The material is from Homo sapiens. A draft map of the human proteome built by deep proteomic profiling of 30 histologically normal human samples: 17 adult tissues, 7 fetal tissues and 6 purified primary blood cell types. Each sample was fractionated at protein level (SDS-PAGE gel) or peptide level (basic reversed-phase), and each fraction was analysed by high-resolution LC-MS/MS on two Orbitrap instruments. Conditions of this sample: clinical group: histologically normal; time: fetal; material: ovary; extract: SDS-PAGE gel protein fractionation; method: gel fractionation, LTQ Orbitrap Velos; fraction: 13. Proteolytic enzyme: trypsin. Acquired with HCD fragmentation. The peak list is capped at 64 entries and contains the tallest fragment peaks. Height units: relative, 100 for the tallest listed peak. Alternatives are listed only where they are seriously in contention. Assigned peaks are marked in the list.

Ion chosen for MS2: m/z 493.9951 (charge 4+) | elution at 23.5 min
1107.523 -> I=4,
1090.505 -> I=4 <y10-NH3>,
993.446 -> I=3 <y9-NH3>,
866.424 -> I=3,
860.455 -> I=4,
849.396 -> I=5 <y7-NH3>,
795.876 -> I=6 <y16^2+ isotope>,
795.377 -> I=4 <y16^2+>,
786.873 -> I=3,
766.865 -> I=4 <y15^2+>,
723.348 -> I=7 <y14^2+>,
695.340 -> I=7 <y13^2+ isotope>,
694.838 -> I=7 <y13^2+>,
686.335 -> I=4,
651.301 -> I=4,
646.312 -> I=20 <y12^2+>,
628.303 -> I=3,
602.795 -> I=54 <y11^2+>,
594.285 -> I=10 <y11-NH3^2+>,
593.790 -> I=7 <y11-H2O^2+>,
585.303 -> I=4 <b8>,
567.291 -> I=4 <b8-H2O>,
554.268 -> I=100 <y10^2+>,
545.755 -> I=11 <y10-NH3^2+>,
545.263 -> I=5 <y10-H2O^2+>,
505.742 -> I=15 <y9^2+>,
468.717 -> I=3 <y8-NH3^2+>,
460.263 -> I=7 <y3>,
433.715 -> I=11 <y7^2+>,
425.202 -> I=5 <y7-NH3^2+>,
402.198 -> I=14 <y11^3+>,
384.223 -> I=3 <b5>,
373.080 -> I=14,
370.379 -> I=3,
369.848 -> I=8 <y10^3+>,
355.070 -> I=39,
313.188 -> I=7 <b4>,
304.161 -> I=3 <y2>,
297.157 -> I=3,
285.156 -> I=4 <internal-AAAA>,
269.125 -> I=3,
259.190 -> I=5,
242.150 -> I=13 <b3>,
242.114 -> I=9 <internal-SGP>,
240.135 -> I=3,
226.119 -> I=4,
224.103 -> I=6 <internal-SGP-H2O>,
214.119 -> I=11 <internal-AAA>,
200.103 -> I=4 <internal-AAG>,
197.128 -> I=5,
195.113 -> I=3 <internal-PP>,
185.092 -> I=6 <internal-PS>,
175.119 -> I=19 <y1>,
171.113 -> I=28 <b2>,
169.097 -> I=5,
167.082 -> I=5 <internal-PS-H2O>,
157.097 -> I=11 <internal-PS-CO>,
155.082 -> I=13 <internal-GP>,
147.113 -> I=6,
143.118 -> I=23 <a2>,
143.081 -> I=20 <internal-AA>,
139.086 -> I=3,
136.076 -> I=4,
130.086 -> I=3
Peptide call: VAAAAGSGPSPPGSPGHDRER
Estimated probability: 0.99
Mods: none; Elemental formula: C81H129N29O29; Monoisotopic mass: 1971.9511 Da; Matched intensity: 80%; Bonds covered: 15 of 20; Protein: Phosphatidylinositol 4-kinase type 2-alpha (PI4K2A, Q9BTU6); Precursor neutral mass: 1971.951 Da